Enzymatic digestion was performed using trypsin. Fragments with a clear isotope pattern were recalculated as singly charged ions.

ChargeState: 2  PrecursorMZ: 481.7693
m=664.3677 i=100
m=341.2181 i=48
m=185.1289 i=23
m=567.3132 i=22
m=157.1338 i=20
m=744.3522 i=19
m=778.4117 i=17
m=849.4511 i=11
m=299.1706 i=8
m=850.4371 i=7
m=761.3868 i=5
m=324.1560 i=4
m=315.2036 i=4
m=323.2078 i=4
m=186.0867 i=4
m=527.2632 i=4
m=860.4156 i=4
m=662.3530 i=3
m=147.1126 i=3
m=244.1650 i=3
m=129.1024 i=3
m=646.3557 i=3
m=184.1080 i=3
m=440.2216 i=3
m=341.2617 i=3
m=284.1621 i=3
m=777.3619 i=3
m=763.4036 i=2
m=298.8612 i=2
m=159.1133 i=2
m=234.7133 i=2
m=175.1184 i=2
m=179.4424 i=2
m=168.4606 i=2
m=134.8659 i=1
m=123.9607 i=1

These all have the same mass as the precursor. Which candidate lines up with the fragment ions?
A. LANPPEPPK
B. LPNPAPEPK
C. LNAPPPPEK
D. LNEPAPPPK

Final answer: A, LANPPEPPK.

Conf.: almost certain
Ions assigned: y1-H2O at 129.1024, y1 at 147.1126, a2 at 157.1338, b2 at 185.1289, internal AN at 186.0867, y2 at 244.1650, y5++ at 284.1621, b3 at 299.1706, y3-H2O at 323.2078, internal PPE at 324.1560, y3 at 341.2181, y5 at 567.3132, y6-H2O at 646.3557, y6 at 664.3677, y7-NH3 at 761.3868, y7 at 778.4117, y8 at 849.4511